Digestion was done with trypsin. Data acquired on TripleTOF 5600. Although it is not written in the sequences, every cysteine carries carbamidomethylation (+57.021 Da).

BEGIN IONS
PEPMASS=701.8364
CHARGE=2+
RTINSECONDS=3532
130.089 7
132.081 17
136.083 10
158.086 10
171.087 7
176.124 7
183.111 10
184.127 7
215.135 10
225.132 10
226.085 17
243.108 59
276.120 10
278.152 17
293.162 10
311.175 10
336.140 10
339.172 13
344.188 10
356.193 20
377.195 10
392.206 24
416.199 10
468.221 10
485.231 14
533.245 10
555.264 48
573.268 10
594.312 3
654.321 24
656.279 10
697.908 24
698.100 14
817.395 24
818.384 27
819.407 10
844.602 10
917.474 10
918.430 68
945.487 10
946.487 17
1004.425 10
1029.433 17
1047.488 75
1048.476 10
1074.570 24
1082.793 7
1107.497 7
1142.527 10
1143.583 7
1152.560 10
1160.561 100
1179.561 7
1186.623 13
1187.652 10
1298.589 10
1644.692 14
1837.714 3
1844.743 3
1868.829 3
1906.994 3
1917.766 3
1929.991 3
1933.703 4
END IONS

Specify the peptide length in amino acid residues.
11 residues.

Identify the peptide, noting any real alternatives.
NQLETYVYNMK
Probability: 0.99

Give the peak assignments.
b_2-NH3: 226.085
b_2: 243.108
y_2: 278.152
b_3-NH3: 339.172
b_3: 356.193
b_4: 485.231
y_4: 555.264
y_5: 654.321
y_6: 817.395
y_7: 918.430
y_8: 1047.488
b_9-H2O: 1107.497
y_9: 1160.561